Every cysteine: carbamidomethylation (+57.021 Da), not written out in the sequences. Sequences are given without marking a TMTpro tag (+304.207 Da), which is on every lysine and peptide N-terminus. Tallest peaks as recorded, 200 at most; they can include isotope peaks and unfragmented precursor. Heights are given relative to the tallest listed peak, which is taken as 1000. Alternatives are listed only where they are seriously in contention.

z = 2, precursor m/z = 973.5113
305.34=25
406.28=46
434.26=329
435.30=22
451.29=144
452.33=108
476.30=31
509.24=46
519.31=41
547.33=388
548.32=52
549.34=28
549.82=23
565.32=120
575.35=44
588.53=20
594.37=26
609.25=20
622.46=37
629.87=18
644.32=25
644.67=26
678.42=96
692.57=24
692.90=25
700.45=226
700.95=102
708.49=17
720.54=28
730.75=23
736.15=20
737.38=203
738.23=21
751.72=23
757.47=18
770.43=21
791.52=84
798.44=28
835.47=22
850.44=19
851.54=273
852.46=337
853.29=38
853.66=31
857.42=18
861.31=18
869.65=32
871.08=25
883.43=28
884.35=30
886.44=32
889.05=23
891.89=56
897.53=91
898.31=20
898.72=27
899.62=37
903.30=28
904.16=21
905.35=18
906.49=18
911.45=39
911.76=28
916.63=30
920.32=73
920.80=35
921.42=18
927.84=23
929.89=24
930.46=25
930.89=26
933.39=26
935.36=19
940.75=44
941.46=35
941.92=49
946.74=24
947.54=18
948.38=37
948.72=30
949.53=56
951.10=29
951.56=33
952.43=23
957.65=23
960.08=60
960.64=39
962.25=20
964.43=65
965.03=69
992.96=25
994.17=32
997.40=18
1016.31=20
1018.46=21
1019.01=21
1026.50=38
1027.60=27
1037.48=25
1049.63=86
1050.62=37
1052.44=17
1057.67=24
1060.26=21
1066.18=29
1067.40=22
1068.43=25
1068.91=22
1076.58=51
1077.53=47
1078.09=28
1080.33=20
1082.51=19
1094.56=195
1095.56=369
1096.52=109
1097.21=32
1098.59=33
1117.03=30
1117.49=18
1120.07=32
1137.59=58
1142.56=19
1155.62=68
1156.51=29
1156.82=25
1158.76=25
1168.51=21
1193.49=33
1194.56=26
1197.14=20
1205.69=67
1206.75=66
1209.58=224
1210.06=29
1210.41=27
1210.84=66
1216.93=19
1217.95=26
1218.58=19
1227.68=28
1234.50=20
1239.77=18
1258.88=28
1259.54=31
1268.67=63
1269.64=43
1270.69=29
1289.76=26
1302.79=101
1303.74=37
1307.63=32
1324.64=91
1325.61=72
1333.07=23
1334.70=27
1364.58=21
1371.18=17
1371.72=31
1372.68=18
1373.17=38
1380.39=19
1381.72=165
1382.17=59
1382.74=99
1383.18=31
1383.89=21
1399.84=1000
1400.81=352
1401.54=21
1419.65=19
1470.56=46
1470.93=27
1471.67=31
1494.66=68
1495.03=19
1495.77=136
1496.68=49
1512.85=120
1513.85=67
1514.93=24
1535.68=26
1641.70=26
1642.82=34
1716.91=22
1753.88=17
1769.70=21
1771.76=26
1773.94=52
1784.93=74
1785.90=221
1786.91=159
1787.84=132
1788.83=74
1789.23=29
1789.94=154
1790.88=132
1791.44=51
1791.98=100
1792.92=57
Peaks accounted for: y4 (476.30), y5 (575.35), y7 (851.54), y9 (1094.56), y10 (1209.58), y11 (1324.64), y13 (1494.66), b1 (452.33), b2 (509.24), b3 (622.46), b4 (737.38), b5 (852.46), b7 (1095.56), b9 (1371.72), y8-NH3 (949.53), y9-H2O (1076.58), y11-NH3 (1307.63), b13-H2O (1753.88), a3 (594.37), b4 iso1 (738.23), b5 iso1 (853.29), b7 iso1 (1096.52), y11 iso1 (1325.61), b9 iso1 (1372.68)
Proposed peptide: FGIDDQDYLVSLTR
How sure: almost certain
Lower-ranked matches: n/a
Elemental formula: C81[13C]7H137N19[15N]2O28
Calculated monoisotopic mass: 1945.0117 Da
Precursor error: -1.9 ppm
Share of listed intensity explained: 21%
Bond coverage: 8 of 13
Protein: Phosphatidylinositol 5-phosphate 4-kinase type-2 gamma (PIP4K2C, Q8TBX8)
Taxon: Homo sapiens
Residues the ladder does not order: Q6-D7, Y8-L9, S11-R14

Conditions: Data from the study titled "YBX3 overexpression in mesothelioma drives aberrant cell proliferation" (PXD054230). Species: Homo sapiens. OOPS (AGPC phase partition) interfaces and inputs solubilised in RapiGest, reduced, alkylated, trypsin digested, TMTpro labelled, high-pH reverse-phase fractionated; nano-LC C18 on Orbitrap Eclipse, DDA with TMT MS2/MS3. Sample conditions: material: cultured cells; mixed conditions: mesothelioma patient-derived cell lines 7T, 8T, 13T and healthy primary control cells. Protease used: trypsin. Peptides were fragmented with CID. Fragment masses are of low resolution, good to about 0.5 m/z.